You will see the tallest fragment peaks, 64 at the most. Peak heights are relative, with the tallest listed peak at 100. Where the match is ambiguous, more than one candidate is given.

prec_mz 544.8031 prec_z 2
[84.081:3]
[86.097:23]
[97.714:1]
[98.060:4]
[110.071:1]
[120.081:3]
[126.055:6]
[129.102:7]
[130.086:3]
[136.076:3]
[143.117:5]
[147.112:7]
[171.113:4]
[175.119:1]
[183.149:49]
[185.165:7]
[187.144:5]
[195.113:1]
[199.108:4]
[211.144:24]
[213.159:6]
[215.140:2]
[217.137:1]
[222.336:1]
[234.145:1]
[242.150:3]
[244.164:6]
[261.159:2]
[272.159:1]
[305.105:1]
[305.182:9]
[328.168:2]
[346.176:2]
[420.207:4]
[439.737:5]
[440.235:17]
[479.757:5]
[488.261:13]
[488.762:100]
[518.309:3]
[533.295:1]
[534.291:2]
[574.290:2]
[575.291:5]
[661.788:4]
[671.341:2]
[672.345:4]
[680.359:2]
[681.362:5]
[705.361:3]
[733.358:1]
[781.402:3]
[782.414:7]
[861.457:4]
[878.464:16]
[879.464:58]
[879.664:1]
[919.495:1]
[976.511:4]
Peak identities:
- 84.08: Imm-K-NH3
- 86.10: Imm-L/I
- 120.08: Imm-F
- 129.10: y1-H2O
- 130.09: y1-NH3
- 147.11: y1
- 183.15: a2
- 211.14: b2
- 234.15: y2
- 305.18: y3
- 328.17: int. PTF-H2O
- 346.18: int. PTF
- 420.21: y4
- 439.74: y8++
- 488.26: y9++
- 533.30: y5
- 574.29: int. PTFID
- 671.34: int. PPTFID
- 680.36: y6
- 781.40: y7
- 878.46: y8
Best match: LPPTFIDASK [0.99]
Calculated monoisotopic mass: 1087.5914 Da
Share of listed intensity explained: 39%
Cleavages seen: 9 of 9
Neutral mass: 1087.592 Da

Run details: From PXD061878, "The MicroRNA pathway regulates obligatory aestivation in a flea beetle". In terms of species, the sample is from Psylliodes chrysocephalus. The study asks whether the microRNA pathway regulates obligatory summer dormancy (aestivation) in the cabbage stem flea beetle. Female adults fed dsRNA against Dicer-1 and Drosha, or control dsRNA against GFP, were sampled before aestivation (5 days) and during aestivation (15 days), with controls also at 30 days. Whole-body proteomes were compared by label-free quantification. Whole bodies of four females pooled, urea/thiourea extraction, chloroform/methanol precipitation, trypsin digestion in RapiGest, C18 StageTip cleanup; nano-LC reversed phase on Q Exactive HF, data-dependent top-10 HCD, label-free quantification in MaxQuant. Experimental condition: material: whole body, adult females (pool of 4). Proteins were proteolysed with trypsin. Fragmentation by HCD.